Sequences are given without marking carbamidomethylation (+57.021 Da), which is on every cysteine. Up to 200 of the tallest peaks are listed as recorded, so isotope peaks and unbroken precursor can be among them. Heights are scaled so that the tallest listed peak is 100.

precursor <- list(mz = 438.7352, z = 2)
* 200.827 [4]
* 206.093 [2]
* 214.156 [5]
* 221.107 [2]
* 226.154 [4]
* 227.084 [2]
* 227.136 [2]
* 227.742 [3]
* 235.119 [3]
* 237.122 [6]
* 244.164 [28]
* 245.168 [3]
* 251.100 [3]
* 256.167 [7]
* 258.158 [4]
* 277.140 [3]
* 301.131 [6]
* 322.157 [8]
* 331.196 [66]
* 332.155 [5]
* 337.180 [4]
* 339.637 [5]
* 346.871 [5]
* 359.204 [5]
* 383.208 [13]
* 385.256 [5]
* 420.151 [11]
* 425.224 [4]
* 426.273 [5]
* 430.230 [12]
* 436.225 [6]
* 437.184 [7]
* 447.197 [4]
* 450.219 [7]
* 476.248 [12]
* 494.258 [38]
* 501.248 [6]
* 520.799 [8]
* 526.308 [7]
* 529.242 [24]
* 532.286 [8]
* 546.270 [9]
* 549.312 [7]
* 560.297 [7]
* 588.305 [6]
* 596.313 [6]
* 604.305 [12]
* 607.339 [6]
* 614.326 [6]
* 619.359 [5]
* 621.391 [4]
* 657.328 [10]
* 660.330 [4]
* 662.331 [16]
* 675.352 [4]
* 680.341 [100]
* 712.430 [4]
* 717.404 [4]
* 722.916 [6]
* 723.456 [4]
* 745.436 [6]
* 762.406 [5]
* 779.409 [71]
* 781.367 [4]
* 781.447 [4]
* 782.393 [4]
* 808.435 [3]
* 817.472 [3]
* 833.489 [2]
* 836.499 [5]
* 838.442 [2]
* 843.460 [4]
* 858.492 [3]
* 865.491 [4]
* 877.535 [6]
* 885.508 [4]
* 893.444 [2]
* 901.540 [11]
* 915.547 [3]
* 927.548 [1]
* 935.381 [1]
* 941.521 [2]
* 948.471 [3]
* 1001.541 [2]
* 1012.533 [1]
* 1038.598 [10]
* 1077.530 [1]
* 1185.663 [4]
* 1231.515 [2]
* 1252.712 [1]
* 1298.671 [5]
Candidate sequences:
1. PVWYSPK (confidence 99%)
Modifications: none | Formula: C44H61N9O10 | Precursor mass error: +1.9 ppm | Backbone bonds with an ion: 5 of 6 | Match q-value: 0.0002 | Observed mass: 875.456 Da | Residues the ladder does not order: P6-K7
Assignments: [(226.15, "y2-H2O"), (227.14, "y2-NH3"), (244.16, "y2"), (245.17, "y2 13C"), (251.10, "internal YS"), (331.20, "y3"), (332.16, "y5-NH3^2"), (383.21, "b3"), (437.18, "internal WYS"), (476.25, "y4-H2O"), (494.26, "y4"), (546.27, "b4"), (662.33, "y5-H2O"), (680.34, "y5"), (779.41, "y6")]

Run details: The sample analysed here came from Mus musculus. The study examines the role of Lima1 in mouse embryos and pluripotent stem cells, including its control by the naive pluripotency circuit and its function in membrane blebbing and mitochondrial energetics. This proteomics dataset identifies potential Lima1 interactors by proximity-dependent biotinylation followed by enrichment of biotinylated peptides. The sample: treatment: proximity-dependent biotinylation of Lima1 interactors; extract: anti-biotin antibody enrichment of biotinylated peptides. The peptides result from digestion with trypsin. Run on timsTOF Pro. Fragments with a clear isotope pattern were recalculated as singly charged ions.